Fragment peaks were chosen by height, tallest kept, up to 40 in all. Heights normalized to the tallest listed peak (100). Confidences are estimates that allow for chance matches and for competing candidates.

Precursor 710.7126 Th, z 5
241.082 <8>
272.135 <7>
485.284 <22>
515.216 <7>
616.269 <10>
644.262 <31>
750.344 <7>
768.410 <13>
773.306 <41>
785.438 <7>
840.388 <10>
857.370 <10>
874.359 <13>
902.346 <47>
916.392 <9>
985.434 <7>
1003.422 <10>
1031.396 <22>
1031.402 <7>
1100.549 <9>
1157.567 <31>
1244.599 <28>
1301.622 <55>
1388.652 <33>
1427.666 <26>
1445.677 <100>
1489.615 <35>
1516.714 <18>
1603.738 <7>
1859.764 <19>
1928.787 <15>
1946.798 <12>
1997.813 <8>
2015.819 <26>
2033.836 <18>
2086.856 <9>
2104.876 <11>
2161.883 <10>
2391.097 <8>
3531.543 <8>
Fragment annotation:
ion	m/z
b2	272.135
y4	485.284
b4	515.216
a5	616.269
b5	644.262
y16-NH3 2+	750.344
y7-NH3	768.410
b6	773.306
y7	785.438
y26 3+	840.388
a7	874.359
b7	902.346
b8	1031.396
y10	1100.549
y11	1157.567
y12	1244.599
y13	1301.622
y14	1388.652
y15-H2O	1427.666
y15	1445.677
b12	1489.615
y16	1516.714
y17	1603.738
b16	1859.764
b17-H2O	1928.787
b17	1946.798
b18-H2O	2015.819
b18	2033.836
b19-H2O	2086.856
b19	2104.876
b20	2161.883
y25	2391.097
First choice: DRENEEEEQSSRPGSESSAGSGSGGEESGRPVNR
Assignment confidence: 0.98
Elemental formula: C135H217N49O64; Calculated mass: 3548.5232 Da; Explained intensity: 91%; Bond coverage: 19 of 33; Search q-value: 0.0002; Observed mass: 3548.527 Da; Residues whose order the peaks leave open: D1-R2, E3-N4, S10-R12, P13-E16, G25-E27, S28-R30, P31-R34

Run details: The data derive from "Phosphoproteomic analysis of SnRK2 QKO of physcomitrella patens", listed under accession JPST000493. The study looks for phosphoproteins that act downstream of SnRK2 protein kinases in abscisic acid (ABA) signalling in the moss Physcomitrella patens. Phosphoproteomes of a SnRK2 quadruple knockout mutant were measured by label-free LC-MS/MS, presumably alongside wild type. Experimental condition: organism: Physcomitrella patens. The proteins had been digested by trypsin. Instrument = TripleTOF 5600.